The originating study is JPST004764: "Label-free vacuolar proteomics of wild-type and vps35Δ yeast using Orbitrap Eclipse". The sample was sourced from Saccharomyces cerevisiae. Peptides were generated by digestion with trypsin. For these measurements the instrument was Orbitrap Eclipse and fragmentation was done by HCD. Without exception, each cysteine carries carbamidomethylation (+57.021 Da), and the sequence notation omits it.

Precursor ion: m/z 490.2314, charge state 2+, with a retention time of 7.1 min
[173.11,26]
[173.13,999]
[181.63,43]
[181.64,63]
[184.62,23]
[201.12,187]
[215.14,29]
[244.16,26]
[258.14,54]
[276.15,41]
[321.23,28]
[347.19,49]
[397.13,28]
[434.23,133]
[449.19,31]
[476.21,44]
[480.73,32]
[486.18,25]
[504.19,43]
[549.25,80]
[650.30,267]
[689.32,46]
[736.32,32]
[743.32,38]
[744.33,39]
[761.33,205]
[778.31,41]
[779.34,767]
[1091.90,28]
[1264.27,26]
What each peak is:
ion	m/z
a2	173.13
b2	201.12
y2-H2O	258.14
y2	276.15
y3	347.19
y4	434.23
y5	549.25
y6	650.30
y7-H2O	761.33
y7	779.34
Interpretation: SLETDSAEK
Confidence: 0.99
Chemical formula: C39H66N10O19
Error: -2.4 ppm
Bonds covered: 6 of 8
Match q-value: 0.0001
From protein: A-factor-processing enzyme (STE23, Q06010)
Position in protein: 495-503
Neutral mass: 978.448 Da